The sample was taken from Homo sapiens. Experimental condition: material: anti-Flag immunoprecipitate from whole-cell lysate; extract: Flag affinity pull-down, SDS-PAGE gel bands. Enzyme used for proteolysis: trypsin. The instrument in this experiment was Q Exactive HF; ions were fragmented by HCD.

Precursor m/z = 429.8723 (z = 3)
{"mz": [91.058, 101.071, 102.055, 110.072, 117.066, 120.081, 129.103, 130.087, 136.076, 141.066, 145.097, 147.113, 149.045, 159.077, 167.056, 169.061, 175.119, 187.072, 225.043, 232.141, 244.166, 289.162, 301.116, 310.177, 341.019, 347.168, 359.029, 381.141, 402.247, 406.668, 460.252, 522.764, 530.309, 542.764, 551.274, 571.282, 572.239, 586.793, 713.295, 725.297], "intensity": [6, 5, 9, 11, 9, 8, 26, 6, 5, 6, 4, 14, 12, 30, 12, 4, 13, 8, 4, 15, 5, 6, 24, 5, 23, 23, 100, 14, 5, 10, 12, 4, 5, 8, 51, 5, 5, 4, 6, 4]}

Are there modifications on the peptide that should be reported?
No, there is none to report.

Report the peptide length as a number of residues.
The peptide is 11 residues long.

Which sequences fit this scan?
DAGNREDQINR
Match probability: 0.99

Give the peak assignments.
101.071 → imm. Q
102.055 → imm. E
159.077 → a2+
169.061 → b2-H2O+
175.119 → y1+
187.072 → b2+
289.162 → y2+
402.247 → y3+
522.764 → y8++
530.309 → y4+
542.764 → y9-NH3++
551.274 → y9++
586.793 → y10++

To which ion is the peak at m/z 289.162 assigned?
The ion y2+ gives the peak at m/z 289.162; it corresponds to the last 2 residues (NR), charge 1+.